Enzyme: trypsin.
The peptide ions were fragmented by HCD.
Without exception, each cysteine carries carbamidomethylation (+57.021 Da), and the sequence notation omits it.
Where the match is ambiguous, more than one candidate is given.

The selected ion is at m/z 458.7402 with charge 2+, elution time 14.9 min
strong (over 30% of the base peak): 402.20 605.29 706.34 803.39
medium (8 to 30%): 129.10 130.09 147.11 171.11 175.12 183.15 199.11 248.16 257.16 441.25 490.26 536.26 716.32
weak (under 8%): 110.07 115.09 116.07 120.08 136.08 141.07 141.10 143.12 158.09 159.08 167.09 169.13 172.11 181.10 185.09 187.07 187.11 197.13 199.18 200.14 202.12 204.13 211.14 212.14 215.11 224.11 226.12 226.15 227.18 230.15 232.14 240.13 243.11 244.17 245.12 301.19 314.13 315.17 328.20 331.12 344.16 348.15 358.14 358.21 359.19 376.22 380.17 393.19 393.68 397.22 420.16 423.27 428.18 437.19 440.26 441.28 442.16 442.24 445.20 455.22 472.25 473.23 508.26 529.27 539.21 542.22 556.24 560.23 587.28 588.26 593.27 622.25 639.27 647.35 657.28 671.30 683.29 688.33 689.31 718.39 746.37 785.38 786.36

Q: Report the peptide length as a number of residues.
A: Length: 8 residues.

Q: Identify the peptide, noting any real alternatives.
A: LPTDNQTK
Est. probability: 99%

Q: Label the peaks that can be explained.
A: 147.11 is y1; 248.16 is y2; 376.22 is y3; 490.26 is y4; 605.29 is y5; 706.34 is y6; 803.39 is y7; 402.20 is y7^2; 211.14 is b2; 129.10 is y1-18; 130.09 is y1-17; 230.15 is y2-18; 358.21 is y3-18; 359.19 is y3-17; 472.25 is y4-18; 473.23 is y4-17; 587.28 is y5-18; 588.26 is y5-17; 688.33 is y6-18; 689.31 is y6-17; 785.38 is y7-18; 786.36 is y7-17; 393.19 is y7-18^2; 393.68 is y7-17^2; 183.15 is a2; 171.11 is PT-28 internal; 181.10 is PT-18 internal; 199.11 is PT internal; 215.11 is NQ-28 internal; 243.11 is NQ internal; 314.13 is PTD internal; 331.12 is TDN internal; 344.16 is NQT internal; 358.14 is DNQ internal; 428.18 is PTDN internal; 556.24 is PTDNQ internal

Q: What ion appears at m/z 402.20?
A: The peak at m/z 402.20 is the ion y7^2, which here means the last 7 residues (PTDNQTK), charge 2+.

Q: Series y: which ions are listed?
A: y1, y2, y3, y4, y5, y6 and y7.